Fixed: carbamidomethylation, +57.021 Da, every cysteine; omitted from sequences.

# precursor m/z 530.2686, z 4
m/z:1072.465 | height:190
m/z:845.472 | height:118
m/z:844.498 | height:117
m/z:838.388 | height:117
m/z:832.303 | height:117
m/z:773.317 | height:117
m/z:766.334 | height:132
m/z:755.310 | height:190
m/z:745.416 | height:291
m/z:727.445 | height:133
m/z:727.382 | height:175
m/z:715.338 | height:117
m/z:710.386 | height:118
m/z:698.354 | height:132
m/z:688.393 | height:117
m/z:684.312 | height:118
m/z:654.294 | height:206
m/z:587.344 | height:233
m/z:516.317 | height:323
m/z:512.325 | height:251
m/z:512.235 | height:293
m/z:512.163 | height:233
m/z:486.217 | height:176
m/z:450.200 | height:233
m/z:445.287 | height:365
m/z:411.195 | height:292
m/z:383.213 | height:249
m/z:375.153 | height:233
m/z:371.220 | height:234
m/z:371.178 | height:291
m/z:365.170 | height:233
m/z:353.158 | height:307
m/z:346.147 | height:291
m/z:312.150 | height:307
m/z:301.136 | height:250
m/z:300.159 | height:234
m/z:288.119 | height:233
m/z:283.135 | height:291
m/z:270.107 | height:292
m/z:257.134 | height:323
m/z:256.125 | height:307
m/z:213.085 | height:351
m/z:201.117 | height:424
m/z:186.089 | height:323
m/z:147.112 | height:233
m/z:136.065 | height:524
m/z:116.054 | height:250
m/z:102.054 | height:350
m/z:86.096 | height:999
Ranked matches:
1. SGETEDATIADLAVGTAAGQIK: highly likely, 90%
Molecular formula: C88H148N24O36 | Share of listed intensity explained: 28% | Source protein: Enolase (eno, A6TD53) | Protein positions: 372-393 | Neutral mass: 2117.045 Da
Fragment matches:
m/z:1072.465 | height:190 | ann:?
m/z:845.472 | height:118 | ann:?
m/z:844.498 | height:117 | ann:y9
m/z:838.388 | height:117 | ann:?
m/z:832.303 | height:117 | ann:?
m/z:773.317 | height:117 | ann:?
m/z:766.334 | height:132 | ann:?
m/z:755.310 | height:190 | ann:?
m/z:745.416 | height:291 | ann:y8
m/z:727.445 | height:133 | ann:?
m/z:727.382 | height:175 | ann:?
m/z:715.338 | height:117 | ann:?
m/z:710.386 | height:118 | ann:?
m/z:698.354 | height:132 | ann:?
m/z:688.393 | height:117 | ann:y7
m/z:684.312 | height:118 | ann:?
m/z:654.294 | height:206 | ann:?
m/z:587.344 | height:233 | ann:y6
m/z:516.317 | height:323 | ann:y5
m/z:512.325 | height:251 | ann:?
m/z:512.235 | height:293 | ann:?
m/z:512.163 | height:233 | ann:?
m/z:486.217 | height:176 | ann:?
m/z:450.200 | height:233 | ann:?
m/z:445.287 | height:365 | ann:?
m/z:411.195 | height:292 | ann:?
m/z:383.213 | height:249 | ann:?
m/z:375.153 | height:233 | ann:b4
m/z:371.220 | height:234 | ann:?
m/z:371.178 | height:291 | ann:?
m/z:365.170 | height:233 | ann:?
m/z:353.158 | height:307 | ann:?
m/z:346.147 | height:291 | ann:?
m/z:312.150 | height:307 | ann:?
m/z:301.136 | height:250 | ann:?
m/z:300.159 | height:234 | ann:?
m/z:288.119 | height:233 | ann:internal GET
m/z:283.135 | height:291 | ann:?
m/z:270.107 | height:292 | ann:internal GET-H2O
m/z:257.134 | height:323 | ann:?
m/z:256.125 | height:307 | ann:?
m/z:213.085 | height:351 | ann:?
m/z:201.117 | height:424 | ann:?
m/z:186.089 | height:323 | ann:?
m/z:147.112 | height:233 | ann:y1
m/z:136.065 | height:524 | ann:?
m/z:116.054 | height:250 | ann:?
m/z:102.054 | height:350 | ann:immonium E
m/z:86.096 | height:999 | ann:immonium L/I

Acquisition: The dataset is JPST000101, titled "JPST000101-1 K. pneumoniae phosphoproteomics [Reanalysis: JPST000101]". Organism of origin: Klebsiella pneumoniae. Recorded for this sample: extract: phosphopeptide enrichment. For digestion, trypsin was used. For these measurements the instrument was TripleTOF 5600.